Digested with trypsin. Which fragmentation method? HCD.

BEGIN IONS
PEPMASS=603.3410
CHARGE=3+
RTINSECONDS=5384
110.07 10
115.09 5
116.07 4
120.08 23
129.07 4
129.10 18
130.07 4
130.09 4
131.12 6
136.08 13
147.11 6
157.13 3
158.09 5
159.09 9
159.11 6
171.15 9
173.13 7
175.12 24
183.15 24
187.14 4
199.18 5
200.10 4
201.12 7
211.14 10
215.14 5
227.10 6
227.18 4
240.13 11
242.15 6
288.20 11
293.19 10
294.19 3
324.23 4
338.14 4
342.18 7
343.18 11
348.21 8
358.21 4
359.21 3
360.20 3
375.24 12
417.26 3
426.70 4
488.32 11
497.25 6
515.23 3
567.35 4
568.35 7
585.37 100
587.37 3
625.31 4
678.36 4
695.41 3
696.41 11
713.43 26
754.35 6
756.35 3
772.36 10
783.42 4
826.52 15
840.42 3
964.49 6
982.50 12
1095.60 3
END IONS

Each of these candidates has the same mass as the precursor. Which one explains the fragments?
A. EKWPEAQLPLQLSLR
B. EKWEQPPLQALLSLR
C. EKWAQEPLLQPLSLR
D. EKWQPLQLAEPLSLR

Answer: C (EKWAQEPLLQPLSLR). The b and y ions that match come to 6 for A, 4 for B, 11 for C and 6 for D.

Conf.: 0.99
Peak labels: 585.37: y5 | 713.43: y6 | 183.15: int PL-CO | 175.12: y1 | 826.52: y7 | 982.50: b8 | 375.24: y3 | 696.41: y6-NH3 | 288.20: y2 | 488.32: y4 | 240.13: b2-H2O | 211.14: int PL | 772.36: b6 | 293.19: y5²⁺ | 159.09: imm W | 348.21: y6-H2O²⁺ | 201.12: int LS | 173.13: int LS-CO | 568.35: y5-NH3 | 964.49: b8-H2O | 242.15: int LQ | 497.25: b4-H2O | 754.35: b6-H2O | 227.10: int EP | 158.09: y1-NH3 | 199.18: int LL-CO | 625.31: b5-H2O | 227.18: int LL | 426.70: b7-NH3²⁺ | 200.10: int AQ | 324.23: int PLL | 358.21: y3-NH3 | 695.41: y6-H2O | 1095.60: b9 | 515.23: int WAQE